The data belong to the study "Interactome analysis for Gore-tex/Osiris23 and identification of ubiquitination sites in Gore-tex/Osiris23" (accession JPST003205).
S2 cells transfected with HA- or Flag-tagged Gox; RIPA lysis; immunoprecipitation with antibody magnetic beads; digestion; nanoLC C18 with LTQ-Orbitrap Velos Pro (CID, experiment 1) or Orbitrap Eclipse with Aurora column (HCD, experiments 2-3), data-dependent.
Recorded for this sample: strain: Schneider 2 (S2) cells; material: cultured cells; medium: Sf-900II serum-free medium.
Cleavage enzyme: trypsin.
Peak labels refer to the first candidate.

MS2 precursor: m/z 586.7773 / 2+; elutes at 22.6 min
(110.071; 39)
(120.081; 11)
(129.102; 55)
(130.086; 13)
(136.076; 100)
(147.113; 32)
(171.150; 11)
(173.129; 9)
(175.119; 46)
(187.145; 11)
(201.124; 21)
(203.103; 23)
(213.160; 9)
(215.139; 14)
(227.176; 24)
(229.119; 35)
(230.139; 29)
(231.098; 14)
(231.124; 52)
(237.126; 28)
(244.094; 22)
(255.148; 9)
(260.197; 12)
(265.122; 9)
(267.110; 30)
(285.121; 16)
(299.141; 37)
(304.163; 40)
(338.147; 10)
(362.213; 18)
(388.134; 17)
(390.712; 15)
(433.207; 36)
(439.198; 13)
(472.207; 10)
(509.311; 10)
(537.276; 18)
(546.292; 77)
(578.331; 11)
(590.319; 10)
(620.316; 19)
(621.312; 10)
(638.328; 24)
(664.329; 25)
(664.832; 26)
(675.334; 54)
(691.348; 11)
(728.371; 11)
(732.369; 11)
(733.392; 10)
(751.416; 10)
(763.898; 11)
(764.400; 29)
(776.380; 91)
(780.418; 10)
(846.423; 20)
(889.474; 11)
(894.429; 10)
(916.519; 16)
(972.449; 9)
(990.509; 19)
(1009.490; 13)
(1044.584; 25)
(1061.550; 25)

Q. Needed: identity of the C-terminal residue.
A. It is lysine (K).

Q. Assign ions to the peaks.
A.
y1 +K 147.113
y6 732.369
y7 +N 846.423
y8 +Y 1009.490
y1-H2O 129.102
y1-NH3 130.086
a2 299.141
immonium Y 136.076

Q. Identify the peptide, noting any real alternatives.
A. YYNEVEVEK (very strong)

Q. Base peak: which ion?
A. m/z 136.076 = immonium Y; the immonium ion of tyrosine.

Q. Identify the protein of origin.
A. DNA topoisomerase 1 (Top1, P30189), residues 759 to 767; it is shared, with other genes numbering 1.

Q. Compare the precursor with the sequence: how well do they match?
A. The calculated m/z is 586.7771, so the error is +0.3 ppm.